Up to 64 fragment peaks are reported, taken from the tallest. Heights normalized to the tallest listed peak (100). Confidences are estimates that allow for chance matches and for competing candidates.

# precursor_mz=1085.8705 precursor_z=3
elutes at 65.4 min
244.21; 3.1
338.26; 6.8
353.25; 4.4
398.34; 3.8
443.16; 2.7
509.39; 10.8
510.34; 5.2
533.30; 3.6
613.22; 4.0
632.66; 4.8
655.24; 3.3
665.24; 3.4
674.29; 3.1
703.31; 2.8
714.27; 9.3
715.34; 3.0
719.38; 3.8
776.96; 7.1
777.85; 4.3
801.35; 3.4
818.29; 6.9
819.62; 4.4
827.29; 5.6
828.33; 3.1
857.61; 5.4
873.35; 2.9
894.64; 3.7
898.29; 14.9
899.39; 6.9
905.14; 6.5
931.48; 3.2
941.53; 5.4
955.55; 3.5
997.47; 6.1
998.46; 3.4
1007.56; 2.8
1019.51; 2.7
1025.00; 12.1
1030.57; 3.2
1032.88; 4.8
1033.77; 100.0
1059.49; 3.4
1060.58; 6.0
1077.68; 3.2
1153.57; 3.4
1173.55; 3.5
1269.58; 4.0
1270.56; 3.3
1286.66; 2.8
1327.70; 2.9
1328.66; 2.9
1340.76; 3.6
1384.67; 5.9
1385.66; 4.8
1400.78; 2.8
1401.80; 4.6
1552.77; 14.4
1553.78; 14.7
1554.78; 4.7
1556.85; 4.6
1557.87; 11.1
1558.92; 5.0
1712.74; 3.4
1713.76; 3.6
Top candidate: LYQSNLVLVSAINGAC(cam)PAGGC(cam)LVALTC(cam)DYR
Conf.: 99%
Modified residues: carbamidomethylation on C16, carbamidomethylation on C21 and carbamidomethylation on C27; Molecular formula: C140H227N39O44S3; Calculated mass: 3254.5886 Da; Share of listed intensity explained: 34%; From protein: Enoyl-CoA delta isomerase 1, mitochondrial (ECI1, P42126); Position in protein: 135-164; Species: Homo sapiens; Measured neutral mass: 3254.590 Da
Ions assigned: 338.26 (y2) | 613.22 (y4) | 714.27 (y5) | 715.34 (y5 iso1) | 719.38 (b6) | 776.96 (y14++) | 801.35 (b7-NH3) | 818.29 (b7) | 827.29 (y6) | 828.33 (y6 iso1) | 898.29 (y7) | 899.39 (y7 iso1) | 931.48 (b8) | 997.47 (y8) | 998.46 (y8 iso1) | 1030.57 (b9) | 1327.70 (y11) | 1328.66 (y11 iso1) | 1384.67 (y12) | 1385.66 (y12 iso1) | 1552.77 (y14) | 1553.78 (y14 iso1) | 1712.74 (y15) | 1713.76 (y15 iso1)

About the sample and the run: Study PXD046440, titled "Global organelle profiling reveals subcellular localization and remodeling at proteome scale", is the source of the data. Species listed for the study: Homo sapiens and Human coronavirus OC43. Sample details: strain: HEK293; material: cells. The protein sample was treated with trypsin for digestion. Acquisition: HCD on Orbitrap Fusion Lumos. Low-resolution MS/MS; allow 0.5 m/z on fragment masses.